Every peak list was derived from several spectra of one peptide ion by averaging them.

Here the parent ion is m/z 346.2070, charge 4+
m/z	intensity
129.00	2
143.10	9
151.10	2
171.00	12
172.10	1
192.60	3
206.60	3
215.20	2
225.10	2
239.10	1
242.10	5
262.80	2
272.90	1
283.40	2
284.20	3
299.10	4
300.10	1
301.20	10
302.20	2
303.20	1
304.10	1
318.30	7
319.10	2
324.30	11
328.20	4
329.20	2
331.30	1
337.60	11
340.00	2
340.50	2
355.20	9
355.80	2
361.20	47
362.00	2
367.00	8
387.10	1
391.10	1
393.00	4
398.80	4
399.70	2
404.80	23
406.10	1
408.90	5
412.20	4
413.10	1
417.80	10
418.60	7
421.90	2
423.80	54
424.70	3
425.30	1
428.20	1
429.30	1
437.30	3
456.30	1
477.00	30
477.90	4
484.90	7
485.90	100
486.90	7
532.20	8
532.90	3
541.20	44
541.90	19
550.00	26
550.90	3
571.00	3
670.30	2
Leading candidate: IGIQPGHIHKPGK [firm, 99%]
PTMs: none | Molecular formula: C63H104N20O15 | From protein: Succinate--CoA ligase [ADP-forming] subunit alpha (sucD, P0AGE9)
Peak assignments:
485.90: y9²⁺
423.80: y12³⁺
361.20: b10³⁺
541.20: b10²⁺
550.00: y10²⁺
404.80: y11³⁺
171.00: b2
324.30: y9³⁺
301.20: y3
143.10: a2
532.20: b10-H2O²⁺
437.30: y8²⁺

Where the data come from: The sample comes from Escherichia coli. The fragmentation method was CID. Low-resolution MS/MS; allow 0.5 m/z on fragment masses.